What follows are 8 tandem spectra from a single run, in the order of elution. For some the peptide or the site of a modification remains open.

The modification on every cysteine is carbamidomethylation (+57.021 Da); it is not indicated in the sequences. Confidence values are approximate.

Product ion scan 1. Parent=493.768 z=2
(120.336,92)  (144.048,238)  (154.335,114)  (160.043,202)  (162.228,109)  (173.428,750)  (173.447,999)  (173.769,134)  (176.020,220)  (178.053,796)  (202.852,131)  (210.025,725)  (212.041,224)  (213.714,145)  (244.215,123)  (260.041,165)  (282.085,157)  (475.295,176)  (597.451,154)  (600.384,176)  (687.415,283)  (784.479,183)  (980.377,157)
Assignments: 600.384 -> y5; 687.415 -> y6; 784.479 -> y7
Peptide matches:
1. DSPSQALLR (probable)
Protein's organism: Mus musculus; Precursor neutral mass: 985.521 Da; Residues whose order the peaks leave open: D1-S2, Q5-R9

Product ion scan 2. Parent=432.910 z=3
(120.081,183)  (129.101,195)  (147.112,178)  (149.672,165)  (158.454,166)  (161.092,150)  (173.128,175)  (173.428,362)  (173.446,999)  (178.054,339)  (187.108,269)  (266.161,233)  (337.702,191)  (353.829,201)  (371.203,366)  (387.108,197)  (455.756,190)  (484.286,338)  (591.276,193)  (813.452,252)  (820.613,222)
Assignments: 147.112 -> y1; 371.203 -> y3; 813.452 -> y7; 455.756 -> y8 2+; 484.286 -> b5; 129.101 -> y1-H2O; 266.161 -> y2-H2O; 161.092 -> a2
Peptide matches:
1. TSVVPESILSHK (probable)
Protein's organism: Mus musculus; Precursor neutral mass: 1295.708 Da; Residues whose order the peaks leave open: T1-V4, E6-L9, S10-H11

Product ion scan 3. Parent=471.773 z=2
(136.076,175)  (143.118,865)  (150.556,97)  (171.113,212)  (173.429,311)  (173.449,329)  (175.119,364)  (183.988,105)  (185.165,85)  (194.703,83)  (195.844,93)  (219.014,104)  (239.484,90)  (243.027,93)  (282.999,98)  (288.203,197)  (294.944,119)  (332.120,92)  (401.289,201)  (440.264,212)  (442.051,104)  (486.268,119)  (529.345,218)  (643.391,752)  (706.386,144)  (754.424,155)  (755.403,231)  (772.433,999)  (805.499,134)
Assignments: 175.119 -> y1; 288.203 -> y2; 401.289 -> y3; 529.345 -> y4; 643.391 -> y5; 772.433 -> y6; 171.113 -> b2; 754.424 -> y6-H2O; 755.403 -> y6-NH3; 143.118 -> a2
Peptide matches:
1. GLENQLLR (secure)
Protein's organism: Mus musculus; Precursor neutral mass: 941.531 Da; Residues whose order the peaks leave open: G1-L2

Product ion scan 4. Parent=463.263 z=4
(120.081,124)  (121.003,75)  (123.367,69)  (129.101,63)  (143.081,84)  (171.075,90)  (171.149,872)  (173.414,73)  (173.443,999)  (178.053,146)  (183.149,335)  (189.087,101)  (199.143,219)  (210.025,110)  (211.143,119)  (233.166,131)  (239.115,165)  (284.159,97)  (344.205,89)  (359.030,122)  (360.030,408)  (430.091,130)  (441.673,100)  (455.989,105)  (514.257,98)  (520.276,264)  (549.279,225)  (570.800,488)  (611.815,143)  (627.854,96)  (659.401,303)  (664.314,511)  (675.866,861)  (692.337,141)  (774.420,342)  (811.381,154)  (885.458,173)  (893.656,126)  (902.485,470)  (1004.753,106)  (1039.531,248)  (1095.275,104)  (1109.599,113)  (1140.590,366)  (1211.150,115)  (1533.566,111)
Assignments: 659.401 -> y5; 774.420 -> y6; 902.485 -> y7; 1039.531 -> y8; 520.276 -> y8 2+; 1140.590 -> y9; 570.800 -> y9 2+; 675.866 -> y11 2+; 199.143 -> b2; 129.101 -> y1-H2O; 885.458 -> y7-NH3; 171.149 -> a2; 171.075 -> internal-ST-H2O; 183.149 -> internal-LP-CO; 189.087 -> internal-ST; 211.143 -> internal-LP; 239.115 -> internal-TH; 692.337 -> internal-PITHQD
Peptide matches:
1. VVSTLPITHQDWLRGK (probable)
Precursor neutral mass: 1849.023 Da; Residues whose order the peaks leave open: S3-L5, P6-I7, W12-K16

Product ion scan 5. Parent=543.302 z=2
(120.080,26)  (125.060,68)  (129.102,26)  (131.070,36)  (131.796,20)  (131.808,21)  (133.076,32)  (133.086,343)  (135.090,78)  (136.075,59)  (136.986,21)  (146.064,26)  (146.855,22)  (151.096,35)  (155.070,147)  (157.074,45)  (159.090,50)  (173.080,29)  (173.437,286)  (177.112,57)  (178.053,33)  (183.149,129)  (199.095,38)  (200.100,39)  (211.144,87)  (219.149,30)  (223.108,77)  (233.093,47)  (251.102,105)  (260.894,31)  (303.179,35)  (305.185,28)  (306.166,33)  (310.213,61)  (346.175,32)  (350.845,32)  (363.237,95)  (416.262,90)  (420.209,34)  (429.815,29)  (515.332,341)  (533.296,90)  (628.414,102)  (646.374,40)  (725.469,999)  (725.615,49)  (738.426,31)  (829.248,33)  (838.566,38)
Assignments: 303.179 -> y2; 515.332 -> y4; 628.414 -> y5; 200.100 -> b2
Peptide matches:
1. AQEELLVQR (probable)
Protein's organism: Mus musculus; Precursor neutral mass: 1084.589 Da; Residues whose order the peaks leave open: A1-Q2, L6-V7, Q8-R9

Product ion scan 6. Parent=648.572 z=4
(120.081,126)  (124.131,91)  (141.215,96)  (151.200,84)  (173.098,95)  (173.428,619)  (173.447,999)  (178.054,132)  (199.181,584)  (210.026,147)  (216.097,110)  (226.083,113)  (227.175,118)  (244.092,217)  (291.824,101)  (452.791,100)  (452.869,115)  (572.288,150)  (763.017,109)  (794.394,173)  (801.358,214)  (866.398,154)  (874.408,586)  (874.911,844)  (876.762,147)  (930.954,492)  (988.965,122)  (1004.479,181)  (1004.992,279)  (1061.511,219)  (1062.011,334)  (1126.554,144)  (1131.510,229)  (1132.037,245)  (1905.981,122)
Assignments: 572.288 -> y9 2+; 794.394 -> y13 2+; 874.408 -> y14 2+; 930.954 -> y15 2+; 1061.511 -> y17 2+; 227.175 -> b2; 1004.479 -> b8; 1126.554 -> y9-NH3; 199.181 -> a2; 120.081 -> Imm-F; 874.911 -> y14 2+ 13C; 1062.011 -> y17 2+ 13C
Peptide matches:
1. LLNENFICVMVDREERPDVDK (probable)
Protein's organism: Mus musculus; Precursor neutral mass: 2590.259 Da; Residues whose order the peaks leave open: N3-E4, N5-F6, V9-D12, R13-K21

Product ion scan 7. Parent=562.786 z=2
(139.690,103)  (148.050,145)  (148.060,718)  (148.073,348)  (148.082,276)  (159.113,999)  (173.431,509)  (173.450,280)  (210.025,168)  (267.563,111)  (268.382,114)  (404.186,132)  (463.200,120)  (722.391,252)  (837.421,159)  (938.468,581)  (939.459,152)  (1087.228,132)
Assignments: 722.391 -> y5; 837.421 -> y6; 938.468 -> y7; 159.113 -> a2; 463.200 -> internal-FEW
Peptide matches:
1. SVTDFEWLK (probable)
Protein's organism: Mus musculus; Precursor neutral mass: 1123.557 Da; Residues whose order the peaks leave open: S1-V2, F5-K9

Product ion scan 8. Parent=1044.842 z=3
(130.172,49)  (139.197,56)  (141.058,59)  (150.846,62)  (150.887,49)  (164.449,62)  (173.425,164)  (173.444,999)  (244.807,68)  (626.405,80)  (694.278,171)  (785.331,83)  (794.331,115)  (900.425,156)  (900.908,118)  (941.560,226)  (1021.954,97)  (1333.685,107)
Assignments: 626.405 -> y5; 941.560 -> y8; 1333.685 -> y12; 694.278 -> b14 2+; 794.331 -> b16 2+; 900.425 -> b18 2+; 785.331 -> b16-H2O 2+; 1021.954 -> b21-H2O 2+
Peptide matches:
1. (pyro)-QGCHSAGPNVSGDHISLVSSSMPAFPILQR (uncertain)
Precursor neutral mass: 3131.504 Da

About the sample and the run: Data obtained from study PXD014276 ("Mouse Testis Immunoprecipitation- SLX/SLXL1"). Sampled organism(s): Mus musculus. Immunoprecipitation of SLX/SLXL1 from mouse testis lysate followed by mass spectrometry. Testes from wild type, Slx knockout, Slxl1 knockout and double knockout males were compared to identify interacting proteins. The sample: material: testis lysate; treatment: SLX/SLXL1 antibody immunoprecipitation. The peptides come from proteins digested with trypsin. Precursor fragmentation: HCD.